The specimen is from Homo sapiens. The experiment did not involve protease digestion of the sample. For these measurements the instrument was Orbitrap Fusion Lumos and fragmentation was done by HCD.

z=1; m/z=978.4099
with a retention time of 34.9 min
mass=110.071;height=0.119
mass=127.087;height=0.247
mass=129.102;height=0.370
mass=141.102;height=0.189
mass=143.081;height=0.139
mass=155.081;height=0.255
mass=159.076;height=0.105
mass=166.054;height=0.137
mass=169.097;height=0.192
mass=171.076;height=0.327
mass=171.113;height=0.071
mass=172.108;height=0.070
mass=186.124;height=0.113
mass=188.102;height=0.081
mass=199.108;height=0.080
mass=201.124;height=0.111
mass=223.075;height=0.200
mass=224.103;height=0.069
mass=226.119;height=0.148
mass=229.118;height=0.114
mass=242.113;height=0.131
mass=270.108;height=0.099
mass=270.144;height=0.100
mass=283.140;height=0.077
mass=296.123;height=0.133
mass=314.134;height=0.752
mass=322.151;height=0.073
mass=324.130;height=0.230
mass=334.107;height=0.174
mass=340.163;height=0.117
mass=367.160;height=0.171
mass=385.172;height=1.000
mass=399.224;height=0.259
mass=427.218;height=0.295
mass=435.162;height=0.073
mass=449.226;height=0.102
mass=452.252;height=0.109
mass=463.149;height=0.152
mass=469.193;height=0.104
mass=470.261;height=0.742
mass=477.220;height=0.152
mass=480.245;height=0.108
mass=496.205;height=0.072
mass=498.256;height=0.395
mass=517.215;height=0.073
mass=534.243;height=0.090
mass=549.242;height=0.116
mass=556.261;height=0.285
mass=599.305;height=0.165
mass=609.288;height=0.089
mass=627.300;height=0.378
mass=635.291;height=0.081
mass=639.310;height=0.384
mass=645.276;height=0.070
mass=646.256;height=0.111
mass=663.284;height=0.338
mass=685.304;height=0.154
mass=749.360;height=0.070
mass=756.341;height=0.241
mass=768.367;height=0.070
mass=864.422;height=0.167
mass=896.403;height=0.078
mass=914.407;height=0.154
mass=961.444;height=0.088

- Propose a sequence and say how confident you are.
  1. APTDIEEGM(ox) (near certain, 99%)

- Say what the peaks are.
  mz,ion
166.054,y1
223.075,y2
169.097,b2
270.144,b3
385.172,b4
498.256,b5
627.300,b6
756.341,b7
159.076,y2-CH4SO
334.107,y3-H2O
463.149,y4-H2O
645.276,y6-CH4SO
367.160,b4-H2O
480.245,b5-H2O
609.288,b6-H2O
141.102,a2
470.261,a5
599.305,a6
914.407,precursor-CH4SO
296.123,int. PTD-H2O
314.134,int. PTD
427.218,int. PTDI
556.261,int. PTDIE
685.304,int. PTDIEE

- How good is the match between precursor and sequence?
  Taking 978.4085 as the calculated m/z, the error equals +1.5 ppm.

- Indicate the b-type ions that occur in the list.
  b2, b3, b4, b5, b6 and b7.